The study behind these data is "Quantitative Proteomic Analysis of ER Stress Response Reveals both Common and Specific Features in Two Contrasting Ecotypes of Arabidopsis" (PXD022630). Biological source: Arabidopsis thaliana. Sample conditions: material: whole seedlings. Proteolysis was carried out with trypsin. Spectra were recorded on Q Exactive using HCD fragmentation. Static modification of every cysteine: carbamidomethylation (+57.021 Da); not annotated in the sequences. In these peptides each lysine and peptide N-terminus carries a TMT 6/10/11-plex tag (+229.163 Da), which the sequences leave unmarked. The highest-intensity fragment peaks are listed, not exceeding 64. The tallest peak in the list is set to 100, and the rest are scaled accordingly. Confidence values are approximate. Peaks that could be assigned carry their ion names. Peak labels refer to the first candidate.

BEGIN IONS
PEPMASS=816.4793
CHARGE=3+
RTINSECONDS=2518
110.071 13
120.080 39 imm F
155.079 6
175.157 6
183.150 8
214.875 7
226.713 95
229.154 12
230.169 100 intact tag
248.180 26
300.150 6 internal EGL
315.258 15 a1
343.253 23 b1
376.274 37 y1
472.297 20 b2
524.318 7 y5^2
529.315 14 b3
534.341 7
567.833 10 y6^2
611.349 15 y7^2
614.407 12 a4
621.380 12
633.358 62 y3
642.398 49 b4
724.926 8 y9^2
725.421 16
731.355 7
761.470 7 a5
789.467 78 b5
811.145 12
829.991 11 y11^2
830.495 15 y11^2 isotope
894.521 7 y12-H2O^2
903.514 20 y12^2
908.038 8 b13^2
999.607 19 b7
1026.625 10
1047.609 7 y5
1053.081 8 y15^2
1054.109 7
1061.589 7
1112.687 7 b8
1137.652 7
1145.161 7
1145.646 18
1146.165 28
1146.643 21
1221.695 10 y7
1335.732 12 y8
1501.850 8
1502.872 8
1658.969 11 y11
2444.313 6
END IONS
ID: IEGLFPILNSSGKPCK
Confidence: 99%
Formula: C103[13C]12H190N23[15N]3O29S; Calculated monoisotopic mass: 2446.4226 Da; Mass error: -2.7 ppm; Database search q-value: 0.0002; Observed mass: 2446.416 Da